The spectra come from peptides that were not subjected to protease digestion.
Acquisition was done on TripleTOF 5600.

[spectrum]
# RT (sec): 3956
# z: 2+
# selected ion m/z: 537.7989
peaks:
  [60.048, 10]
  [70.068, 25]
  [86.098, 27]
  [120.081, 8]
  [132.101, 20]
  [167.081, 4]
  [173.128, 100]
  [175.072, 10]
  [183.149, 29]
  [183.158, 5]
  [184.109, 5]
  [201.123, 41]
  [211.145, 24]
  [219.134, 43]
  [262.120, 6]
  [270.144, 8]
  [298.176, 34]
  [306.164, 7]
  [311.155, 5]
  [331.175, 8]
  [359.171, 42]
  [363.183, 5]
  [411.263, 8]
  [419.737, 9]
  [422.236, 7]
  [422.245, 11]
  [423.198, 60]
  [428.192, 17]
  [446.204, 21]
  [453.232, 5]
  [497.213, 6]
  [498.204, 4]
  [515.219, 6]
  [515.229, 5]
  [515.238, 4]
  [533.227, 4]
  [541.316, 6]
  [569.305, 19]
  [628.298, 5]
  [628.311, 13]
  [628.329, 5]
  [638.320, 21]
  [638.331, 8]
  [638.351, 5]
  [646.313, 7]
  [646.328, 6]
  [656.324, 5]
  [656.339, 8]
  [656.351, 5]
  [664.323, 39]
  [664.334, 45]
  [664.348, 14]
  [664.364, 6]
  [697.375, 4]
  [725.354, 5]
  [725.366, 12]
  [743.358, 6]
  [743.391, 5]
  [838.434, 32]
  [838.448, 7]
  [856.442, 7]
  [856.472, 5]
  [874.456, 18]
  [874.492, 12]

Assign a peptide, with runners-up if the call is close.
SLPLPNFSSL (high)

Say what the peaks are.
immonium L/I 86.098, immonium F 120.081, y1 132.101, a2 173.128, int(SS) 175.072, int(LP-28) 183.149, b2 201.123, int(LP) 211.145, y2 219.134, int(NF) 262.120, b3 298.176, y3 306.164, int(PNF) 359.171, b4 411.263, int(PLPN) 422.236, int(PNFS) 446.204, y4 453.232, int(PLPNF) 569.305, y6-18 646.313, int(PLPNFS) 656.339, y6 664.334, b8-18 838.448, b8 856.442, y8 874.456

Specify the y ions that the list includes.
y1, y2, y3, y4, y6 and y8.